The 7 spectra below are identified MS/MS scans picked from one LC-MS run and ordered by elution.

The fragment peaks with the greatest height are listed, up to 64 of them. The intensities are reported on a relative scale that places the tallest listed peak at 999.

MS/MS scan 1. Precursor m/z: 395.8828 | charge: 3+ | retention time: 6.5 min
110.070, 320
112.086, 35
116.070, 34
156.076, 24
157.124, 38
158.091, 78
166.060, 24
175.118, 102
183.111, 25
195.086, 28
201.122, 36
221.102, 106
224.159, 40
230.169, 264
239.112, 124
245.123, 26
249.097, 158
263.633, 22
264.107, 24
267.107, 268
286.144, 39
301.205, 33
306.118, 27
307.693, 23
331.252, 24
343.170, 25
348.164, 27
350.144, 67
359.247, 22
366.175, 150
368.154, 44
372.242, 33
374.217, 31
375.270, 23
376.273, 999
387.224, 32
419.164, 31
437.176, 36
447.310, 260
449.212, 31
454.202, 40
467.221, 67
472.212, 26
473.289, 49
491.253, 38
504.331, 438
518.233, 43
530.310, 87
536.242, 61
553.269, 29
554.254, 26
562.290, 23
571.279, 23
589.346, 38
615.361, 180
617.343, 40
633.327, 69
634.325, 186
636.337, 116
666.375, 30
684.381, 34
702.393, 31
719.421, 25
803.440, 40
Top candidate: VEHTSQGAK(tmt)
Reliability: 99%
Chemical formula: C47[13C]4H85N14[15N]O17; Cleavages seen: 6 of 8; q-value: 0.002
Explained peaks:
376.273 y1
447.310 y2
224.159 y2^2
504.331 y3
719.421 y5
366.175 b3
467.221 b4
554.254 b5
359.247 y1-NH3
615.361 y4-NH3
702.393 y5-NH3
803.440 y6-NH3
348.164 b3-H2O
449.212 b4-H2O
536.242 b5-H2O
201.122 a2
221.102 int. HT-H2O
239.112 int. HT
249.097 int. EH-H2O
267.107 int. EH
350.144 int. EHT-H2O
368.154 int. EHT
454.202 int. HTSQ
110.070 immonium H
230.169 tag ion

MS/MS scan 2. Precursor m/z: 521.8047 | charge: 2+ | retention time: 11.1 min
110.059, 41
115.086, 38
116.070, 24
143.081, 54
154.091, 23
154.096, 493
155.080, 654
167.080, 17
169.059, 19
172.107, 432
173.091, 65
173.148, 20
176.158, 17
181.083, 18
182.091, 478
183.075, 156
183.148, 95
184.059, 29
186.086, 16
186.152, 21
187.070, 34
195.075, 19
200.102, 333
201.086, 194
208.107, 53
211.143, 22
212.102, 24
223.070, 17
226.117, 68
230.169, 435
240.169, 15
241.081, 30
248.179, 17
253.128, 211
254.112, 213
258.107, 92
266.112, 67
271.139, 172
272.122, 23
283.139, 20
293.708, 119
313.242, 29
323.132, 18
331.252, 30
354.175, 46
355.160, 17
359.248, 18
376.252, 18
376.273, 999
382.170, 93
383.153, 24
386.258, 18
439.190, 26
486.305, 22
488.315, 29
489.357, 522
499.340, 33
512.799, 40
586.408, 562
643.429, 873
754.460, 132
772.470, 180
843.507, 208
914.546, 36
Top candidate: QAAEGPLK(tmt)
Reliability: 99%
Chemical formula: C43[13C]4H80N11[15N]O14; Cleavages seen: 7 of 7; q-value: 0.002
Explained peaks:
376.273 y1
489.357 y2
586.408 y3
643.429 y4
772.470 y5
843.507 y6
914.546 y7
200.102 b2
271.139 b3
359.248 y1-NH3
754.460 y5-H2O
182.091 b2-H2O
183.075 b2-NH3
253.128 b3-H2O
254.112 b3-NH3
382.170 b4-H2O
383.153 b4-NH3
439.190 b5-H2O
172.107 a2
512.799 prec-H2O^2
115.086 int. AA-CO
143.081 int. AA
155.080 int. GP
169.059 int. EG-H2O
173.091 int. AE-CO
183.148 int. PL-CO
187.070 int. EG
201.086 int. AE
211.143 int. PL
258.107 int. AEG
272.122 int. AAE
355.160 int. AEGP
230.169 tag ion

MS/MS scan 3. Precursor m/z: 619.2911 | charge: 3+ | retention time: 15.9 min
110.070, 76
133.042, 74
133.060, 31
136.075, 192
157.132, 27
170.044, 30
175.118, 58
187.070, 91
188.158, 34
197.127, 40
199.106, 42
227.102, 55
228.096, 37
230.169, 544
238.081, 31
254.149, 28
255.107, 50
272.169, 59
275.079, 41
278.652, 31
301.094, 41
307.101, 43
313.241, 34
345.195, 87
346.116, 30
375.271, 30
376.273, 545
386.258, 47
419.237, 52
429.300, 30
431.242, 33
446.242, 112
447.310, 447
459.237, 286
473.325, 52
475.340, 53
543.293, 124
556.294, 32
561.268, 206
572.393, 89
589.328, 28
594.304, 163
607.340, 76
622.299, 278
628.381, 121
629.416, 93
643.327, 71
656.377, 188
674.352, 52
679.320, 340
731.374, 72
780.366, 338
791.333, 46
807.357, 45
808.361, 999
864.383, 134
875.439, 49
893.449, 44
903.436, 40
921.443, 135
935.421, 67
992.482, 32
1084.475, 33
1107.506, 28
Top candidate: (tmt)-DNYGELAD(-h2o)C(cam)C(cam)AK(tmt)
Reliability: 90%
Chemical formula: C72[13C]8H124N18[15N]2O26S2; Cleavages seen: 10 of 11; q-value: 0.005
Explained peaks:
376.273 y1
447.310 y2
607.340 y3
864.383 y5
935.421 y6
345.195 b1
459.237 b2
622.299 b3
679.320 b4
808.361 b5
921.443 b6
992.482 b7
429.300 y2-H2O
589.328 y3-H2O
791.333 b5-NH3
903.436 b6-H2O
431.242 a2
594.304 a3
780.366 a5
893.449 a6
187.070 int. GE
133.042 immonium C(cam)
136.075 immonium Y
230.169 tag ion

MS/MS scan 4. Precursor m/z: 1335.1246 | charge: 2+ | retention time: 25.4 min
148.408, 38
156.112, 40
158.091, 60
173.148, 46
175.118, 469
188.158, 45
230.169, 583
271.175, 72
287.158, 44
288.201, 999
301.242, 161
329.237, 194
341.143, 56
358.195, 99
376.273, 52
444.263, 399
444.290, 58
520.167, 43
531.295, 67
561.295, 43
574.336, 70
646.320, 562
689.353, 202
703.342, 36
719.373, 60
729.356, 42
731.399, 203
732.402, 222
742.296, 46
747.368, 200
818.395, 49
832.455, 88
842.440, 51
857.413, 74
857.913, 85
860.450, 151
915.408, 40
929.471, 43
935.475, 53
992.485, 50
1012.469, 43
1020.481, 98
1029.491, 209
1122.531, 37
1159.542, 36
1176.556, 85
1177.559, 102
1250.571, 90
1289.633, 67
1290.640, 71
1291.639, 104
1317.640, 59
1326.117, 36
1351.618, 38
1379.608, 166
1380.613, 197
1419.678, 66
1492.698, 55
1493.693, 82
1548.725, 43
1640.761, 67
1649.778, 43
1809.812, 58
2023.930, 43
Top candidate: (tmt)-VDSDTLC(cam)TEEIFPNEGAGTDLR with an M+1 precursor
Reliability: 99%
Chemical formula: C109[13C]4H179N28[15N]O43S; Cleavages seen: 16 of 21; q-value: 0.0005
Explained peaks:
175.118 y1
288.201 y2
561.295 y5
689.353 y7
818.395 y8
1029.491 y10
1176.556 y11
1289.633 y12
329.237 b1
444.263 b2
531.295 b3
646.320 b4
747.368 b5
860.450 b6
1020.481 b7
1250.571 b9
1379.608 b10
1492.698 b11
158.091 y1-NH3
271.175 y2-NH3
915.408 y9-NH3
1012.469 y10-NH3
729.356 b5-H2O
842.440 b6-H2O
301.242 a1
719.373 a5
832.455 a6
992.485 a7
1351.618 a10
1326.117 prec-NH3^2
341.143 int. PNE
520.167 int. C(cam)TEE
230.169 tag ion
1177.559 y11 M+1
1290.640 y12 M+1
1291.639 y12 M+2
1380.613 b10 M+1
1493.693 b11 M+1

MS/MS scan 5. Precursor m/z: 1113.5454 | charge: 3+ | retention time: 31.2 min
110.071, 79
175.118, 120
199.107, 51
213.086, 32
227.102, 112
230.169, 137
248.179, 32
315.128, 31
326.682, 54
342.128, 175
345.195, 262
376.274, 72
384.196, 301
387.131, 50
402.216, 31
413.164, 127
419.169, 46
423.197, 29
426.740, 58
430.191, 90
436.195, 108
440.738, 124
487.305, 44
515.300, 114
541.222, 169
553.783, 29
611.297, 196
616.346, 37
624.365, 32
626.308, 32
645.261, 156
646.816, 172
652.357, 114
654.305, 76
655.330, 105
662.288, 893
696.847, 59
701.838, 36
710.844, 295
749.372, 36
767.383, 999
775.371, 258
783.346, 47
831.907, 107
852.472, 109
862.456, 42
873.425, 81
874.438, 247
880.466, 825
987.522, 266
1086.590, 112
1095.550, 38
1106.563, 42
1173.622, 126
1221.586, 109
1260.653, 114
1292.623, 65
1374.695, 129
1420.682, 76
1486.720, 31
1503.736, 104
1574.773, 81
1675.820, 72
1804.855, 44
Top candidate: (tmt)-DGIHDIPEDAQLETAENSSVIVIPEC(cam)TR with an M+1 precursor
Reliability: 99%
Chemical formula: C138[13C]4H230N37[15N]O52S; Cleavages seen: 24 of 27; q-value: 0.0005
Explained peaks:
175.118 y1
436.195 y3
662.288 y5
775.371 y6
874.438 y7
987.522 y8
1086.590 y9
1173.622 y10
1260.653 y11
1374.695 y12
1503.736 y13
1574.773 y14
1675.820 y15
1804.855 y16
345.195 b1
402.216 b2
515.300 b3
652.357 b4
326.682 b4^2
767.383 b5
384.196 b5^2
880.466 b6
440.738 b6^2
1106.563 b8
553.783 b8^2
1221.586 b9
611.297 b9^2
1292.623 b10
646.816 b10^2
1420.682 b11
710.844 b11^2
831.907 b13^2
419.169 y3-NH3
645.261 y5-NH3
1486.720 y13-NH3
749.372 b5-H2O
862.456 b6-H2O
701.838 b11-H2O^2
873.425 b14-H2O^2
487.305 a3
624.365 a4
852.472 a6
199.107 int. PE-CO
227.102 int. PE
315.128 int. DAQ
342.128 int. PED
387.131 int. PEC(cam)
413.164 int. PEDA
423.197 int. GIHD
541.222 int. PEDAQ
654.305 int. PEDAQL
110.071 immonium H
230.169 tag ion

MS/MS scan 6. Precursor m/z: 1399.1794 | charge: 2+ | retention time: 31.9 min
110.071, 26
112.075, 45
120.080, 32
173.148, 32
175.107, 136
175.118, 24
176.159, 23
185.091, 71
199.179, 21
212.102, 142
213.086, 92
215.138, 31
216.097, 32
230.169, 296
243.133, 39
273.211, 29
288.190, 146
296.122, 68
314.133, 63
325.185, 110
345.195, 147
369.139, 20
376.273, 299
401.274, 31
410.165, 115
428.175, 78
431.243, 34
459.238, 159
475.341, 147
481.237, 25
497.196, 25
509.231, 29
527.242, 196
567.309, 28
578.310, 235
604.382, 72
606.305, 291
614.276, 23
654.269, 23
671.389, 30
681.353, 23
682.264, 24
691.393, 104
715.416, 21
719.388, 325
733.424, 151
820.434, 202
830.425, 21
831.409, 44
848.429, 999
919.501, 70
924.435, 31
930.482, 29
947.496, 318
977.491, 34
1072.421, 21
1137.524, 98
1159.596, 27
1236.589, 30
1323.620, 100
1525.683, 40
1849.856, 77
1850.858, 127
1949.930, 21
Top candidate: (tmt)-DNFLEVPNLSDSVC(cam)EDEEVK(tmt) with an M+1 precursor
Reliability: 99%
Chemical formula: C114[13C]8H192N26[15N]2O44S; Cleavages seen: 15 of 19; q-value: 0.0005
Explained peaks:
376.273 y1
475.341 y2
604.382 y3
733.424 y4
977.491 y6
1137.524 y7
1236.589 y8
1323.620 y9
1525.683 y11
1849.856 y14
345.195 b1
459.238 b2
606.305 b3
719.388 b4
848.429 b5
947.496 b6
715.416 y4-H2O
830.425 b5-H2O
831.409 b5-NH3
431.243 a2
578.310 a3
691.393 a4
820.434 a5
919.501 a6
212.102 int. PN
215.138 int. LE-CO
243.133 int. LE
325.185 int. PNL
527.242 int. PNLSD
614.276 int. PNLSDS
120.080 immonium F
230.169 tag ion
1850.858 y14 M+1

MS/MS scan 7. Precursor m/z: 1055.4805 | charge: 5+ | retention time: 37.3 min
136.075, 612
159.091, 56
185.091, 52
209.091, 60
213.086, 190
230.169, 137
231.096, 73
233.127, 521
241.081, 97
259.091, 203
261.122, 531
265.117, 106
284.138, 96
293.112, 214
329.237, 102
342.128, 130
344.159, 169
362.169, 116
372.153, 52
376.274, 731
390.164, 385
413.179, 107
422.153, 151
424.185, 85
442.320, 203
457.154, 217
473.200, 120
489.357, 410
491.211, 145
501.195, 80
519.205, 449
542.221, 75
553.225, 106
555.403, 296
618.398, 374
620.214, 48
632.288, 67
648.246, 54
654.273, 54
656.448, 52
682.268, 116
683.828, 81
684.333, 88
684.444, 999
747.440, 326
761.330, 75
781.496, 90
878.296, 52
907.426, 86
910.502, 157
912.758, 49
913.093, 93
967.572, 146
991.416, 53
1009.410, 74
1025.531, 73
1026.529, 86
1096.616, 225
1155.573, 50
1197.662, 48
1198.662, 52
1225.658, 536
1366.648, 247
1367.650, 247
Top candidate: (tmt)-VLIEPWEEPYEELETEPYTEPYEEPYYEEPDEDYEEIK(tmt) with an M+2 precursor
Reliability: 90%
Chemical formula: C237[13C]8H342N42[15N]2O85; Cleavages seen: 15 of 37; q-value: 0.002
Explained peaks:
376.274 y1
489.357 y2
618.398 y3
747.440 y4
910.502 y5
1025.531 y6
1366.648 y9
683.828 y9^2
329.237 b1
442.320 b2
555.403 b3
684.444 b4
781.496 b5
967.572 b6
1096.616 b7
1225.658 b8
656.448 a4
1197.662 a8
185.091 int. PD-CO
213.086 int. PD
231.096 int. ET
233.127 int. PY-CO
241.081 int. EE-H2O
259.091 int. EE
261.122 int. PY
265.117 int. YT
284.138 int. PW
293.112 int. YE
342.128 int. EPD
344.159 int. PYT-H2O
362.169 int. PYT
372.153 int. EPY-H2O
390.164 int. EPY
413.179 int. EPW
422.153 int. YEE
424.185 int. PYY
457.154 int. PDED
491.211 int. TEPY
519.205 int. EEPY
542.221 int. EPWE
553.225 int. EPYY
620.214 int. PDEDY
632.288 int. PYEEL
682.268 int. PYYEE
761.330 int. PYEELE
136.075 immonium Y
159.091 immonium W
230.169 tag ion
684.333 y9^2 M+1
1026.529 y6 M+1
1198.662 a8 M+1
1367.650 y9 M+1

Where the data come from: Digestion enzyme: trypsin. The method of fragmentation was HCD.